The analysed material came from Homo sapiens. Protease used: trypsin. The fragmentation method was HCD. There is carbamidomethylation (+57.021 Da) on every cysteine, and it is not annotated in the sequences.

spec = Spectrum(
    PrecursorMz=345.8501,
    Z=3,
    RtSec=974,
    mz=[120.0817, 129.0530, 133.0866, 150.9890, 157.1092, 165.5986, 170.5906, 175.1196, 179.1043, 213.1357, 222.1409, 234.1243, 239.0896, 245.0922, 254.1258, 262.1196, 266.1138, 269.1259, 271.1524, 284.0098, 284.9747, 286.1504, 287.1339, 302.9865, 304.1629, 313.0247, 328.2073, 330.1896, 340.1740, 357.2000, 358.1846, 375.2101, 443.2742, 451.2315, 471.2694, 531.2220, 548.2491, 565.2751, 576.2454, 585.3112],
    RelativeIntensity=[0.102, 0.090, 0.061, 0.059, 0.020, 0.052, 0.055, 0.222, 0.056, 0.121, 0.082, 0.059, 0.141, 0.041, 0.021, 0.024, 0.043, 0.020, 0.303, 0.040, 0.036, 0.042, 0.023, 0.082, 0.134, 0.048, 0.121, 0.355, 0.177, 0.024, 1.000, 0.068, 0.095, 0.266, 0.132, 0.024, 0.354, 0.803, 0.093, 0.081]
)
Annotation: 358.1846 is b3, 565.2751 is y4, 330.1896 is a3, 548.2491 is y4-NH3, 271.1524 is b2, 451.2315 is y3, 175.1196 is y1, 340.1740 is p-NH3+++, 304.1629 is y2, 471.2694 is b4, 120.0817 is imm. F, 443.2742 is a4, 585.3112 is b5, 234.1243 is internal NF-CO, 170.5906 is b3-H2O++, 286.1504 is y2-H2O, 262.1196 is internal NF, 287.1339 is y2-NH3, 254.1258 is b2-NH3, 157.1092 is y1-H2O
Putative peptide: RNSINFER
Estimated probability: 0.99
Not ruled out: none
Molecular formula: C43H70N16O14
From protein: Cyclin-G1 (CCNG1, P51959)
Organism: Homo sapiens
Observed mass: 1034.528 Da
Residues the ladder does not order: R1-N2